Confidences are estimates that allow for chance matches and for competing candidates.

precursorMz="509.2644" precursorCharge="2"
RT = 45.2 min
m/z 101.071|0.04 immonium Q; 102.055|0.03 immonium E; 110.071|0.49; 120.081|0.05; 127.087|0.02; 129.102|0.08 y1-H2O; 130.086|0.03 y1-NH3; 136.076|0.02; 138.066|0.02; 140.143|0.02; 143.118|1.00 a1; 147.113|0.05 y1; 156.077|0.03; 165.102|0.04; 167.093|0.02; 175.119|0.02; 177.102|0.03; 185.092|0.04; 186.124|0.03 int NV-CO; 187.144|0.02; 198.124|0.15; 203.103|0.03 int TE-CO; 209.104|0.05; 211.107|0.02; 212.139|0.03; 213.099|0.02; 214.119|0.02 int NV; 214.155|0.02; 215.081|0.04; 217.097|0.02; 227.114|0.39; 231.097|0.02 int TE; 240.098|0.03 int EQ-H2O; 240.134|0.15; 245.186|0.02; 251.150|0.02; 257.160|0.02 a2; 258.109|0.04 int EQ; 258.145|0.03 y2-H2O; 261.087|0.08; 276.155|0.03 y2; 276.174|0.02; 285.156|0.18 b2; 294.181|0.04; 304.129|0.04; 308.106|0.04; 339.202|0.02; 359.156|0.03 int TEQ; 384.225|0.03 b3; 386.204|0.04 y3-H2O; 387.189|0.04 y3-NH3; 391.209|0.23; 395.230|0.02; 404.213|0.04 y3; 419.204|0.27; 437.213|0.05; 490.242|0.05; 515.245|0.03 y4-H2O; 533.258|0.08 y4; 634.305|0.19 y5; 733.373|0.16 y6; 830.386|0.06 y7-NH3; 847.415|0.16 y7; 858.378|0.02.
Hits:
1. [Carbamidomethyl]-LNVTEQEK: fairly confident
Elemental formula: C42H72N12O17; Calculated mass: 1016.5138 Da; Precursor mass error: +0.4 ppm; Explained intensity: 49%; Cleavages seen: 7 of 7; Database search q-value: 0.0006; Order not shown by the fragments: none

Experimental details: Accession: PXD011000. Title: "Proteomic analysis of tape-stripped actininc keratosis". The specimen is from Homo sapiens. Conditions of this sample: material: skin stratum corneum (tape strip); clinical group: actinic keratosis lesion. The protein sample was treated with trypsin for digestion. Fragment spectra were generated by HCD and measured on Q Exactive.